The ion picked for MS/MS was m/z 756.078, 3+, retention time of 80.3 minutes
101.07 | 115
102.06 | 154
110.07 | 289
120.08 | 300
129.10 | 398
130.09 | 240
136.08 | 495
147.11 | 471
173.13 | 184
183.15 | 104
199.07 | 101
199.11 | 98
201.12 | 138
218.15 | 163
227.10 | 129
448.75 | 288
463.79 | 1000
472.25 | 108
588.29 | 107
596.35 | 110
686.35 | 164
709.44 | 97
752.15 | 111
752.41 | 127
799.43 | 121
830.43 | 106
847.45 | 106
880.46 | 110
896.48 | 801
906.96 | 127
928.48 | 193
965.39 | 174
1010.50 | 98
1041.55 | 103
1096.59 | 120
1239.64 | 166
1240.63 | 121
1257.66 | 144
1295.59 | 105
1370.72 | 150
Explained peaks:
y1 +K: 147.11
y4 +THS: 472.25
y6 +VD: 686.35
y7 +L: 799.43
y8 +P: 896.48
y8^2+: 448.75
y10 +SL: 1096.59
b2 +SL: 201.12
b8: 928.48
b11 +LES: 1257.66
b12 +L: 1370.72
y1-H2O: 129.10
y1-NH3: 130.09
b11-H2O: 1239.64
b11-NH3: 1240.63
a2: 173.13
E immonium: 102.06
H immonium: 110.07
Call: SLNLRETNLESLPLVDTHSK 0.90
Modified residues: none; Chemical formula: C97H164N28O34; Bond coverage: 9 of 19; Protein's organism: Mus musculus; Precursor neutral mass: 2265.212 Da

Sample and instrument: Species sampled: Mus musculus. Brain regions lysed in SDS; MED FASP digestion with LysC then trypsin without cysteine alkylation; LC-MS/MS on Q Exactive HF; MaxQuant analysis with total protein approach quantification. The sample: strain: C57BL/10J; extract: SDS lysate, MED FASP LysC and trypsin digest. Enzyme: trypsin. Fragmentation by HCD; spectra measured on Q Exactive HF.